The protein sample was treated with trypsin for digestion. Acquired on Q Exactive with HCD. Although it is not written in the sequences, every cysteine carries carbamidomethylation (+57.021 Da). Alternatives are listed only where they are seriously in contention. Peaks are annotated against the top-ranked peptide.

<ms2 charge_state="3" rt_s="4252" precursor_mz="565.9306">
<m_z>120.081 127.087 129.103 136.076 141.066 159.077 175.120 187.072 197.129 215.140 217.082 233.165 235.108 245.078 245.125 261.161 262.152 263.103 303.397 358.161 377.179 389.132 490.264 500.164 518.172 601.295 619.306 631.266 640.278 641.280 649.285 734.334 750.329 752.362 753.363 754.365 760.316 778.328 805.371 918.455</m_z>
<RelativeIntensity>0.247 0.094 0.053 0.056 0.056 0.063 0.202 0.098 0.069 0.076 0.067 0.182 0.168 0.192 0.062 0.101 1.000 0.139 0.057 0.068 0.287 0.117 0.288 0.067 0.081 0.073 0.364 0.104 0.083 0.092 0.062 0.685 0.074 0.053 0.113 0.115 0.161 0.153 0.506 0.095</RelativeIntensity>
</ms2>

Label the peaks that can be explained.
120.081 is imm F, 141.066 is int TG-H2O, 159.077 is int TG, 175.120 is y1, 187.072 is int AD, 217.082 is int DE-CO, 233.165 is a2, 245.078 is int DE, 245.125 is y2-NH3, 261.161 is b2, 262.152 is y2, 358.161 is int DEL, 377.179 is y3, 389.132 is int TGDD, 490.264 is y4, 601.295 is y5-H2O, 619.306 is y5, 649.285 is b6, 734.334 is y6, 750.329 is a7, 760.316 is b7-H2O, 778.328 is b7, 805.371 is y7, 918.455 is y8

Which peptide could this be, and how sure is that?
IFTGDDELADELDSR
Probability: 99%